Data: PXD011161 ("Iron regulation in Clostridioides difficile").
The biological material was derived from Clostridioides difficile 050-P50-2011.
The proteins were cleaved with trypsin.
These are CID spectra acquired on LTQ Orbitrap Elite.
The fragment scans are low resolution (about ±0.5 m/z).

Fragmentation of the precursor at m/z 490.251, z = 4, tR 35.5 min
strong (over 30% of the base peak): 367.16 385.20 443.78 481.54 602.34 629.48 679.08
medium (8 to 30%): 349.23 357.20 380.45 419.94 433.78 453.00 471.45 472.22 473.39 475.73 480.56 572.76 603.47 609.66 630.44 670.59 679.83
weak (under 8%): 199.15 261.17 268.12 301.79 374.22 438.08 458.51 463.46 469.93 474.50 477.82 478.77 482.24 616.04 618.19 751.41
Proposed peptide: LEKDEEERNNVIDINK
P(correct): 0.90
Formula: C81H136N24O32
Calculated monoisotopic mass: 1956.9752 Da
Intensity explained: 47%
Backbone bonds with an ion: 4 of 15
Neutral mass: 1956.975 Da
Ions assigned:
y2 261.17
y5²⁺ 301.79
y3 374.22
b10³⁺ 419.94
b11³⁺ 453.00
y4-NH3 472.22
b9²⁺ or y14³⁺ 572.76
y5 602.34
y5 isotope 603.47
b10²⁺ 629.48
b11²⁺ 679.08